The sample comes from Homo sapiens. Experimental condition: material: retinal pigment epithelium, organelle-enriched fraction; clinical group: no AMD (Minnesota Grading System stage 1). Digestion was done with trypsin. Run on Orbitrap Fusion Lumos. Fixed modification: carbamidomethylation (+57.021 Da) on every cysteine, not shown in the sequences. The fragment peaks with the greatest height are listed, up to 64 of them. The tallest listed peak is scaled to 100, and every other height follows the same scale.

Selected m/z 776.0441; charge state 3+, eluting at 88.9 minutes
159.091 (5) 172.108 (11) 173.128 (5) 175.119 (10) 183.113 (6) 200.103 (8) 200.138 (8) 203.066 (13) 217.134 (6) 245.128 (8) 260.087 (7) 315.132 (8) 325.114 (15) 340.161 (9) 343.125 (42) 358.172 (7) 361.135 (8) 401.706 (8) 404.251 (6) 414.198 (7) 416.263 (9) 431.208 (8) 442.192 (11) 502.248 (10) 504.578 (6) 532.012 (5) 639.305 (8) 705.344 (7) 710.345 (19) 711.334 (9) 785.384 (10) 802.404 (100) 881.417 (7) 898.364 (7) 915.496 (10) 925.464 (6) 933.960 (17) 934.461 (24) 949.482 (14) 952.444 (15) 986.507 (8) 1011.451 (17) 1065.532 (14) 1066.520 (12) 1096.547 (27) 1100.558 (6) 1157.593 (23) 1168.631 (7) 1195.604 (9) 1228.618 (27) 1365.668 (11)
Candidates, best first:
1. SDGTVPFWAHAGNAIPSSDQIR [99%]
Monoisotopic mass: 2325.1138 Da; Precursor error: -1.4 ppm; Intensity explained: 64%; Bond coverage: 13 of 21; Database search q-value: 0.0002; Precursor neutral mass: 2325.110 Da
Ion assignments:
159.091 (5)[immonium W] 172.108 (11)[none] 173.128 (5)[none] 175.119 (10)[y1] 183.113 (6)[none] 200.103 (8)[none] 200.138 (8)[none] 203.066 (13)[b2] 217.134 (6)[int(PF-28)] 245.128 (8)[int(PF)] 260.087 (7)[b3] 315.132 (8)[none] 325.114 (15)[none] 340.161 (9)[none] 343.125 (42)[b4-18] 358.172 (7)[none] 361.135 (8)[b4] 401.706 (8)[y7(2+)] 404.251 (6)[none] 414.198 (7)[none] 416.263 (9)[y3] 431.208 (8)[int(PFW)] 442.192 (11)[b5-18] 502.248 (10)[none] 504.578 (6)[none] 532.012 (5)[none] 639.305 (8)[int(PFWAH)] 705.344 (7)[y6] 710.345 (19)[y14-17(2+)] 711.334 (9)[none] 785.384 (10)[y7-17] 802.404 (100)[y7] 881.417 (7)[none] 898.364 (7)[none] 915.496 (10)[y8] 925.464 (6)[y17-17(2+)] 933.960 (17)[y17(2+)] 934.461 (24)[y17(2+)+i] 949.482 (14)[none] 952.444 (15)[none] 986.507 (8)[none] 1011.451 (17)[b20-17(2+)] 1065.532 (14)[none] 1066.520 (12)[none] 1096.547 (27)[none] 1100.558 (6)[y10] 1157.593 (23)[y11] 1168.631 (7)[none] 1195.604 (9)[none] 1228.618 (27)[y12] 1365.668 (11)[y13]